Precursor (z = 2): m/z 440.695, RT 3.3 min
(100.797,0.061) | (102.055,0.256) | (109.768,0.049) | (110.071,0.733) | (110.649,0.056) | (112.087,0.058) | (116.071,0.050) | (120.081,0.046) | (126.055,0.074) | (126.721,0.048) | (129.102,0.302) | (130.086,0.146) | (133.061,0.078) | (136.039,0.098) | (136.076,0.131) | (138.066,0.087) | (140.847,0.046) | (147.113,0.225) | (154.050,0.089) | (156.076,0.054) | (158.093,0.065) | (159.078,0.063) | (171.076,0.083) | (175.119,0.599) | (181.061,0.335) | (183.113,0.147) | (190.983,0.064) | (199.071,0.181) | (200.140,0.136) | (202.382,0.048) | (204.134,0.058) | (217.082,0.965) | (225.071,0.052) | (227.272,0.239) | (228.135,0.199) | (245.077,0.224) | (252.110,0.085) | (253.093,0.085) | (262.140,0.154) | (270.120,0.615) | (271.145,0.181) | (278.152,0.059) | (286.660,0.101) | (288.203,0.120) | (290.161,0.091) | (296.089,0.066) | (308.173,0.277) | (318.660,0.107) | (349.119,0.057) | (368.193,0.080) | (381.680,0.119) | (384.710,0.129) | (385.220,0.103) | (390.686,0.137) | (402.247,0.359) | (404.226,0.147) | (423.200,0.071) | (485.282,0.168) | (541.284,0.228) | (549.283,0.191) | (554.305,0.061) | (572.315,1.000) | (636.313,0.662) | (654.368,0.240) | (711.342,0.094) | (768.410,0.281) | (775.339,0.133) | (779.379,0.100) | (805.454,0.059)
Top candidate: DESM[+15.9949]NIR - very strong, 99%
Chemical formula: C33H57N11O15S | Matched intensity: 40% | Backbone bonds with an ion: 5 of 6 | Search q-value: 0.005
Annotated peaks:
102.06: Imm-E
112.09: Imm-R-NH3
158.09: y1-NH3+
175.12: y1+
217.08: a2+
245.08: b2+
286.66: y5-CH4SO++
288.20: y2+
318.66: y5++
349.12: internal-SM[+15.9949]N
385.22: y3-NH3+
402.25: y3+
485.28: y4-CH4SO+
549.28: y4+
572.32: y5-CH4SO+
636.31: y5+

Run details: The enzyme used for digestion was trypsin. Ion dissociation was performed by HCD.